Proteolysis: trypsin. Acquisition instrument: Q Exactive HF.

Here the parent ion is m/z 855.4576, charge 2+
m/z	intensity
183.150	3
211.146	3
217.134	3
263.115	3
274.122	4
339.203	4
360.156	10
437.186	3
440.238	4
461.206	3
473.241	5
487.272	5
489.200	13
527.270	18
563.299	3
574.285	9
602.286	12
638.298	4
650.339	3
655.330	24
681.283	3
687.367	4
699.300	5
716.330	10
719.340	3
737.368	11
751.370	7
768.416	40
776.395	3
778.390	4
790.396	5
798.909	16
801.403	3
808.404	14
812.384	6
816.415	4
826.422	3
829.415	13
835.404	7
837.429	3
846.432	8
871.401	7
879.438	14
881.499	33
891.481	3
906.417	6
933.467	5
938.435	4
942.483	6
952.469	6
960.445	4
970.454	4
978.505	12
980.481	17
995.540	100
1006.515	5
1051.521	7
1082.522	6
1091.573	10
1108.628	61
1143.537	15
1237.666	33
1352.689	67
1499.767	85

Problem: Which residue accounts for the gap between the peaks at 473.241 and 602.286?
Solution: That is a gap of 129.045, so it matches glutamate (E) (residue mass 129.043).

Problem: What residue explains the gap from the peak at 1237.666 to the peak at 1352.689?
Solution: With a residue mass of 115.027, aspartate (D) matches the gap of 115.023.

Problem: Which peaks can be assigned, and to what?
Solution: y3 = 440.238, y4 = 527.270, y5 = 655.330, y6 = 768.416, y7 = 881.499, y8 = 995.540, y9 = 1108.628, y10 = 1237.666, y11 = 1352.689, y12 = 1499.767, y13^2+ = 798.909, b2 = 211.146, b4 = 473.241, b5 = 602.286, b7 = 829.415, y5-NH3 = 638.298, y8-NH3 = 978.505, y13-NH3^2+ = 790.396, b7-NH3 = 812.384, a2 = 183.150, int. PFD = 360.156, int. PFDE = 489.200, int. PFDELN = 716.330

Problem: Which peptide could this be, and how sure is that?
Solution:
  LPFDELNLLQSHQR (99%)
Apparently also in the isolation window: LC(cam)YVALDFEQEM(ox)ATAASSSSLEK/3 at m/z 856.07, with b2 = 274.122, b3 = 437.186, y6 = 650.339, y7 = 737.368, y8 = 808.404, b7 = 835.404